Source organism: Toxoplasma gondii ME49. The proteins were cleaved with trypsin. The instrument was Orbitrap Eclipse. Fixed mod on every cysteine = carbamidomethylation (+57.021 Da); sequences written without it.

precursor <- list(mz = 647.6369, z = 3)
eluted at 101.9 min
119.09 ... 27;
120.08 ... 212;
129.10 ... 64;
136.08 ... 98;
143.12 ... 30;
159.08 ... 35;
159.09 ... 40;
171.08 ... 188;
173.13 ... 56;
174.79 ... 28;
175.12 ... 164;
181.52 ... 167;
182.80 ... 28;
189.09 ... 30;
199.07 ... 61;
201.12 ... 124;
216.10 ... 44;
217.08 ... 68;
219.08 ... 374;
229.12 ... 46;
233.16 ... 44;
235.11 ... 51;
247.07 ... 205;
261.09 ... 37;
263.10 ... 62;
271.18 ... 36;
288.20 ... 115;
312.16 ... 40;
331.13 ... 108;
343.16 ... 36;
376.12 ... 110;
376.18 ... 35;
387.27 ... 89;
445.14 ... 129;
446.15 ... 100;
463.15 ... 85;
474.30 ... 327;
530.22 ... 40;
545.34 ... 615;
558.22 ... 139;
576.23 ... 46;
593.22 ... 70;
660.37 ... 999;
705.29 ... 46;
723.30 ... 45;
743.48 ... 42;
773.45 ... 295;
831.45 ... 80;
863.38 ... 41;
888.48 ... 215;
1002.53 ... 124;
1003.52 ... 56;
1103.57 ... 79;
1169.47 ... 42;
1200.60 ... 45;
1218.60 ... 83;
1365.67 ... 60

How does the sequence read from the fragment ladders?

A neutral mass of 1939.889 Da follows from the precursor at m/z 647.6369 with charge 3+.

y ladder (C-terminus first), start = water + proton (19.018):
y1 175.12: +156.10 = R
y2 288.20: +113.08 = L/I
y3 387.27: +99.07 = V
y4 474.30: +87.03 = S
y5 545.34: +71.04 = A
y6 660.37: +115.03 = D
y7 773.45: +113.08 = L/I
y8 888.48: +115.03 = D
y9 1002.53: +114.05 = N
y10 1103.57: +101.04 = T
y11 1218.60: +115.03 = D
y12 1365.67: +147.07 = F
Difference between MH+ and the last y ion: 575.23 = a gap (residues unknown)

b ions: N-terminus first, starting mass one proton (1.007):
b2 247.07: +246.06 = a gap that could be D + M
b3 376.12: +129.05 = E
b4 463.15: +87.03 = S
b5 576.23: +113.08 = L/I
b6 723.30: +147.07 = F

So far the sequence reads [246.06]ESLFDTNDLDASVLR, with masses in place of the unread parts. I and L are not distinguished.

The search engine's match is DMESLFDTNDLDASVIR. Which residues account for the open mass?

The gap of 246.06 is DM, calculated 246.067.
Its calculated mass is 1939.883 Da, and the precursor gives 1939.889.

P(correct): 99%
Annotation:
| m/z | ion |
|---|---|
| 175.12 | y1 |
| 288.20 | y2 |
| 387.27 | y3 |
| 474.30 | y4 |
| 545.34 | y5 |
| 660.37 | y6 |
| 773.45 | y7 |
| 888.48 | y8 |
| 1002.53 | y9 |
| 1103.57 | y10 |
| 1218.60 | y11 |
| 1365.67 | y12 |
| 247.07 | b2 |
| 376.12 | b3 |
| 463.15 | b4 |
| 576.23 | b5 |
| 723.30 | b6 |
| 271.18 | y2-NH3 |
| 1200.60 | y11-H2O |
| 445.14 | b4-H2O |
| 558.22 | b5-H2O |
| 705.29 | b6-H2O |
| 219.08 | a2 |
| 159.08 | internal AS |
| 173.13 | internal SL-CO |
| 189.09 | internal ES-CO |
| 199.07 | internal ES-H2O |
| 201.12 | internal SL |
| 216.10 | internal TN |
| 217.08 | internal ES |
| 229.12 | internal DL |
| 235.11 | internal FD-CO |
| 261.09 | internal ME |
| 263.10 | internal FD |
| 331.13 | internal DTN |
| 343.16 | internal NDL |
| 446.15 | internal DTND |
| 120.08 | Imm-F |